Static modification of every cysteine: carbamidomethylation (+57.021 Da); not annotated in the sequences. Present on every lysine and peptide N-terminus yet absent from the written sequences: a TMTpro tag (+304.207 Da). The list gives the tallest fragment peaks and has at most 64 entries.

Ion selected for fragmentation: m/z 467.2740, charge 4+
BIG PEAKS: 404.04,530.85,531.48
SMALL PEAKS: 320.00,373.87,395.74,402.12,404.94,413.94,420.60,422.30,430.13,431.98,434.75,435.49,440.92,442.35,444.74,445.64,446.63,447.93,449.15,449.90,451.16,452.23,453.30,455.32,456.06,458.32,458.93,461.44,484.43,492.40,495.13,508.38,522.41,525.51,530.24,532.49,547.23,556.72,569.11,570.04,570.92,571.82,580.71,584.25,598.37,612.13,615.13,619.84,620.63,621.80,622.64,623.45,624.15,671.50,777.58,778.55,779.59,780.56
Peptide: RLAGEGGDPALPRPR - 90%
PTMs: only the fixed ones | Calculated monoisotopic mass: 1865.0556 Da | Precursor error: +6.0 ppm | Bonds covered: 3 of 14 | Taxon: Homo sapiens | Neutral mass: 1865.067 Da | Order not shown by the fragments: R1-D8, P9-A10, P12-R15
Fragment assignments: y7++ at 404.04, y4+ at 525.51, b8++ at 530.85, b10++ at 615.13

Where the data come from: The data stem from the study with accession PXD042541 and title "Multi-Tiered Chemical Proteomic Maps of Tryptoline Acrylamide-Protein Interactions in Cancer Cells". Organism of origin: Homo sapiens. The study maps protein targets of stereochemically defined, alkyne-tagged tryptoline acrylamide electrophiles (stereoprobes) in human cancer cells. It combines protein-directed and cysteine-directed activity-based protein profiling of compound-treated cells. Each run appears to combine several compound treatments in one multiplexed sample. Conditions of this sample: strain: Ramos; material: cells. Proteolysis: trypsin. Peptide fragmentation: CID. Expect fragment mass errors of up to 0.5 m/z.